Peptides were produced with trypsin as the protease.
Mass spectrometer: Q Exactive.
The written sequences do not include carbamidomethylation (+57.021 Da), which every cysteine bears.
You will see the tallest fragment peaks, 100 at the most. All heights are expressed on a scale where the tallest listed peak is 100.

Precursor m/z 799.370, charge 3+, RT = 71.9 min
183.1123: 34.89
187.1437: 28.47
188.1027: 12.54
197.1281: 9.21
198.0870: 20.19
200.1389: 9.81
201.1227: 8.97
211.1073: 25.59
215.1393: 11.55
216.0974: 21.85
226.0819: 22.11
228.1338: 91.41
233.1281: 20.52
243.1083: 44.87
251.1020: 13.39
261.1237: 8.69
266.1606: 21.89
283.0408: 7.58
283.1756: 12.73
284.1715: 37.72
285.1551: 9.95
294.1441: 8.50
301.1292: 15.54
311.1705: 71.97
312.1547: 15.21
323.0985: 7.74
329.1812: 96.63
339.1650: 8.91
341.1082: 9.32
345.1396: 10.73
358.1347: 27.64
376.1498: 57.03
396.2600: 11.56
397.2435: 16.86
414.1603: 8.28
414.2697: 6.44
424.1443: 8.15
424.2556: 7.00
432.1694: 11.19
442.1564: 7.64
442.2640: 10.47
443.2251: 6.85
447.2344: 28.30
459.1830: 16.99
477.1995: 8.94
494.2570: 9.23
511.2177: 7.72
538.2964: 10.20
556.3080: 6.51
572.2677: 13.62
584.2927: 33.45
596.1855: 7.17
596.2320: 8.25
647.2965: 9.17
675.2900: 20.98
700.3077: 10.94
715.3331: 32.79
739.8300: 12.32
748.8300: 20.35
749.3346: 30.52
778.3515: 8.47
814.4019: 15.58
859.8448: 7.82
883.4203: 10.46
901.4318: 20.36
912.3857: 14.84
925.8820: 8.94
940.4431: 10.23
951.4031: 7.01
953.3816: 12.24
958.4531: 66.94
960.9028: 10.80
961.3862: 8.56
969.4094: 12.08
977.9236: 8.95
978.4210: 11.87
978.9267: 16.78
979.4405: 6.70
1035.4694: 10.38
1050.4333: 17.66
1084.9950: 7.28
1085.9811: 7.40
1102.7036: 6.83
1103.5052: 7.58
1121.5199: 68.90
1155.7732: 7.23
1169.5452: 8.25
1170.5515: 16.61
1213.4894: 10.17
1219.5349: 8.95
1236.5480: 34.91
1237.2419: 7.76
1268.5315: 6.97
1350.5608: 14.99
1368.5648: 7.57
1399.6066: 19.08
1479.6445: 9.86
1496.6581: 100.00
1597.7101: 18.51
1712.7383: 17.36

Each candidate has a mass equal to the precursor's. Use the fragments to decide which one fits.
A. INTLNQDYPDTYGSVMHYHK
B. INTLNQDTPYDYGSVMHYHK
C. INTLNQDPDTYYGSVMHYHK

The answer is B. b and y ions matched: 16 for A, 21 for B and 16 for C.

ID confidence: confident
Assignments:
internal TL-28: 187.1437
internal NT-28: 188.1027
internal TL-18: 197.1281
internal NT-18: 198.0870
a2: 200.1389
b2-17: 211.1073
internal TL: 215.1393
internal NT: 216.0974
b2: 228.1338
internal PY-28: 233.1281
internal NQ: 243.1083
internal PY: 261.1237
y2-18: 266.1606
y2: 284.1715
internal HY: 301.1292
b3-18: 311.1705
b3-17: 312.1547
b3: 329.1812
internal QDT: 345.1396
internal NQD: 358.1347
internal PYD: 376.1498
a4: 414.2697
b4-18: 424.2556
internal MHY: 432.1694
b4: 442.2640
internal NTLN: 443.2251
y3: 447.2344
internal NQDT: 459.1830
internal DTPY: 477.1995
b5-18: 538.2964
b5: 556.3080
y4: 584.2927
internal PYDYG: 596.2320
y11^2: 700.3077
y5: 715.3331
y12-18^2: 739.8300
y12^2: 748.8300
y12^2 M+1: 749.3346
y6: 814.4019
b8-17: 883.4203
y7: 901.4318
y15-17^2: 912.3857
y8-18: 940.4431
y8: 958.4531
y16-17^2: 969.4094
y16^2: 977.9236
y16^2 M+1: 978.4210
y16^2 M+2: 978.9267
y18^2: 1084.9950
y9-18: 1103.5052
y9: 1121.5199
y10: 1236.5480
y11: 1399.6066
y12-17: 1479.6445
y12: 1496.6581
y13: 1597.7101
y14: 1712.7383